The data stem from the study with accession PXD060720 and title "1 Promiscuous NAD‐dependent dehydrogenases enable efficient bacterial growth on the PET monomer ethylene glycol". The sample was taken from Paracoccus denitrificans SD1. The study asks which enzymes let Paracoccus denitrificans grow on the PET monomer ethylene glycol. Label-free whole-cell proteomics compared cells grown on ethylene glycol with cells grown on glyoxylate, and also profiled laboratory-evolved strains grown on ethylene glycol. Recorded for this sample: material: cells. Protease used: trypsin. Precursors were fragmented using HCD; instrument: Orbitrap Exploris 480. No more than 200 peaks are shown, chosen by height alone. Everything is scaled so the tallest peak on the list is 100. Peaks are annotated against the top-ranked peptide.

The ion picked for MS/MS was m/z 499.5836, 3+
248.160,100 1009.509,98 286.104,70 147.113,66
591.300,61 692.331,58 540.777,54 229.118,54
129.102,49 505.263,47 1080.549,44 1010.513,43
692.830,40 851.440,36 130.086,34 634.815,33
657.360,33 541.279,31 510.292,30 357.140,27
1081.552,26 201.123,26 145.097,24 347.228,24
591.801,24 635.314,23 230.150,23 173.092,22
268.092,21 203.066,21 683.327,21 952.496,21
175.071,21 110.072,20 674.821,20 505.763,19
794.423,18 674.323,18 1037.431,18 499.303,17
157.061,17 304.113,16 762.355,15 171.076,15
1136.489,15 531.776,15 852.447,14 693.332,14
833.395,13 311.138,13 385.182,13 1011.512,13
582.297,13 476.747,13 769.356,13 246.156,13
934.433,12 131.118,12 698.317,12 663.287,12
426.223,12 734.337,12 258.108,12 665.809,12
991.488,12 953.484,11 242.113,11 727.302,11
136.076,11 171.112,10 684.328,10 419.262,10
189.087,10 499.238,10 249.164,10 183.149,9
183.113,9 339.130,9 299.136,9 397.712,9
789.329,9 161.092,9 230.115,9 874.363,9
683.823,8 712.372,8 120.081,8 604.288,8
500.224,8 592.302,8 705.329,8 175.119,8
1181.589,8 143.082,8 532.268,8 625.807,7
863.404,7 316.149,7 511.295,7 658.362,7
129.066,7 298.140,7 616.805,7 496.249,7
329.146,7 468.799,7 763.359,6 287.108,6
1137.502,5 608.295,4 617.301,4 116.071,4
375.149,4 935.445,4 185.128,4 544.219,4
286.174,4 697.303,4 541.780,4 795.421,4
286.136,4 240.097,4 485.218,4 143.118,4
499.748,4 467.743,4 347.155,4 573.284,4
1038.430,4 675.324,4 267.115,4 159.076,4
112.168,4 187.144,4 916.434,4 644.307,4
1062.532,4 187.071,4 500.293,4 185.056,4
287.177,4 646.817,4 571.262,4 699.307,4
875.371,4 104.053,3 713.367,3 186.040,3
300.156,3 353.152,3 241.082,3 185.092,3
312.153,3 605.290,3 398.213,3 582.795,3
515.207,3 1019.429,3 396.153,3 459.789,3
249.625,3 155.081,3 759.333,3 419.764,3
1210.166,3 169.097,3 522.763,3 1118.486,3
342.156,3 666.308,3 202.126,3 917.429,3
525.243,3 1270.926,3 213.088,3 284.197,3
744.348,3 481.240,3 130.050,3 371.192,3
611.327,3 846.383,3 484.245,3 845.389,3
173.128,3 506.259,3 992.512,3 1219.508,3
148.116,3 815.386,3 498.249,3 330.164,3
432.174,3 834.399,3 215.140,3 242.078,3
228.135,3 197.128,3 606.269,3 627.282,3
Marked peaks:
imm H	110.07
y2-NH3²⁺	116.07
imm F	120.08
internal-AG	129.07
y1-H2O	129.10
y1-NH3	130.09
imm Y	136.08
internal-TA-CO	145.10
y1	147.11
y1 iso1	148.12
internal-TA-H2O	155.08
internal-GT	159.08
internal-ST-CO	161.09
internal-ST-H2O	171.08
internal-TA	173.09
internal-N(+0.98)S-CO	175.07
internal-N(+0.98)S-H2O	185.06
internal-ST	189.09
a2	201.12
a2 iso1	202.13
internal-N(+0.98)S	203.07
b2	229.12
internal-TAG	230.12
y2-H2O	230.15
y2	248.16
y2 iso1	249.16
internal-N(+0.98)ST-H2O	286.10
internal-N(+0.98)ST-H2O iso1	287.11
b3-H2O	298.14
internal-N(+0.98)ST	304.11
internal-FY	311.14
b3	316.15
internal-GHF	342.16
y3	347.23
internal-N(+0.98)STA	375.15
y6²⁺	397.71
y6²⁺ iso1	398.21
y7²⁺	426.22
y8-H2O²⁺	467.74
y8²⁺	476.75
y9-H2O²⁺	496.25
y9²⁺	505.26
y9²⁺ iso1	505.76
y4	510.29
y4 iso1	511.30
y10-H2O²⁺	531.78
y10-NH3²⁺	532.27
y10²⁺	540.78
y10²⁺ iso1	541.28
y10²⁺ iso2	541.78
y11-H2O²⁺	582.30
y11-H2O²⁺ iso1	582.80
y11²⁺	591.30
y11²⁺ iso1	591.80
y11²⁺ iso2	592.30
y12-H2O²⁺	625.81
y12²⁺	634.82
y12²⁺ iso1	635.31
y5	657.36
y5 iso1	658.36
y13-H2O²⁺	683.33
y13-H2O²⁺ iso1	683.82
y13-H2O²⁺ iso2	684.33
y13²⁺	692.33
y13²⁺ iso1	692.83
y13²⁺ iso2	693.33
y6	794.42
y6 iso1	795.42
y7	851.44
y7 iso1	852.45
y8	952.50
y9-H2O	991.49
y9	1009.51
y9 iso1	1010.51
y9 iso2	1011.51
y10-H2O	1062.53
y10	1080.55
y10 iso1	1081.55
y11	1181.59
Likeliest peptide: LN(+0.98)STAGTGHFYVTK
Chance of being right: 99%
Close rivals: none close
Modified residues: deamidation on N2
Molecular formula: C67H101N17O22
Monoisotopic mass: 1495.7307 Da
Precursor error: -1.2 ppm
Bonds covered: 13 of 13
Neutral mass: 1495.729 Da